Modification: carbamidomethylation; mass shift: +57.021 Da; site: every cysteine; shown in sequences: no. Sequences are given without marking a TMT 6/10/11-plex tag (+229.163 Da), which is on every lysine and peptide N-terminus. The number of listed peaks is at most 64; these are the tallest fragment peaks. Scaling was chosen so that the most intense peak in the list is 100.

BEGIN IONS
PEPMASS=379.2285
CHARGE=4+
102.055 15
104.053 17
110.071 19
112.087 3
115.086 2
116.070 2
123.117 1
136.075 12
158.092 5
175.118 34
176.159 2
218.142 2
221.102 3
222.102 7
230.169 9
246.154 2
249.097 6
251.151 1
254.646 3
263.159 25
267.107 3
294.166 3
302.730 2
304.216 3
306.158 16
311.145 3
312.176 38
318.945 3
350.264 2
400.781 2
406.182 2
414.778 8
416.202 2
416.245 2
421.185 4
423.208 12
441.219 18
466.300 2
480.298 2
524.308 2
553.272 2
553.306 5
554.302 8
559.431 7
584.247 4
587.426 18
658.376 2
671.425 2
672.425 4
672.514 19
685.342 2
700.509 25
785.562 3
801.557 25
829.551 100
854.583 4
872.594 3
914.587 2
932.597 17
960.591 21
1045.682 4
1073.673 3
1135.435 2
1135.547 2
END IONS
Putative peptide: KIEMLEHR
How sure: confident, 99%
Elemental formula: C61[13C]8H118N16[15N]2O17S | Theoretical neutral mass: 1512.8852 Da | Bond coverage: 7 of 7 | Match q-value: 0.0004 | Protein: Exosome RNA helicase MTR4 (NEMVEDRAFT_v1g234599, A7RX65) | Position in protein: 785-792 | Taxon: Nematostella vectensis | Neutral mass: 1512.885 Da
Ion assignments:
imm(E): 102.055
imm(M): 104.053
imm(H): 110.071
imm(R-17): 112.087
y1-17: 158.092
y1: 175.118
cleaved tag: 230.169
EH-18 internal: 249.097
EH internal: 267.107
y2-18: 294.166
y2: 312.176
y3-18: 423.208
y3: 441.219
y4: 554.302
a1: 559.431
b1: 587.426
a2: 672.514
y5: 685.342
b2: 700.509
a3: 801.557
b3: 829.551
a4: 932.597
b4: 960.591
a5: 1045.682
b5: 1073.673

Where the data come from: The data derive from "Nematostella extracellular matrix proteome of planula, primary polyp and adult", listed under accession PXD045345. The sample was sourced from Nematostella vectensis. Recorded for this sample: material: decellularized mesoglea (extracellular matrix). The digest was prepared with trypsin. For these measurements the instrument was Q Exactive.